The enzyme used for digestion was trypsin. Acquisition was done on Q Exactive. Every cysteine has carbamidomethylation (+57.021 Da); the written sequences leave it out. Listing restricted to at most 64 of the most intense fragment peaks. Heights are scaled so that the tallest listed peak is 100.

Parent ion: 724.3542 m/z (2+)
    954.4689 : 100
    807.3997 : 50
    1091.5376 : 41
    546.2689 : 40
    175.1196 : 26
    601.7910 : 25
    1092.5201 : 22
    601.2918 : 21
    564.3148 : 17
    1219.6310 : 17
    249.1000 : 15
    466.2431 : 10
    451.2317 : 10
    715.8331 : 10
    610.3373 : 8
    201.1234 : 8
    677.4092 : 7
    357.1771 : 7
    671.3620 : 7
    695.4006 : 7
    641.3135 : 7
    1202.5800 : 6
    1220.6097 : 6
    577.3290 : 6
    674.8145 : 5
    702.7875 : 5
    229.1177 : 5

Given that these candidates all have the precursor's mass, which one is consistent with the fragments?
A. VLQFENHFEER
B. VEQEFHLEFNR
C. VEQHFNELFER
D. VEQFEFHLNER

Option C: VEQHFNELFER. Matching the b and y ions to the spectrum gives 2 for A, 6 for B, 11 for C and 6 for D.

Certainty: very high, 99%
Peak labels: 175.12 [y1], 201.12 [a2], 229.12 [b2], 357.18 [b3], 451.23 [y3], 546.27 [y8^2], 564.31 [y4], 601.29 [y9-18^2], 601.79 [y9-17^2], 641.31 [b5], 674.81 [y10^2], 715.83 [prec-17^2], 807.40 [y6], 954.47 [y7], 1091.54 [y8]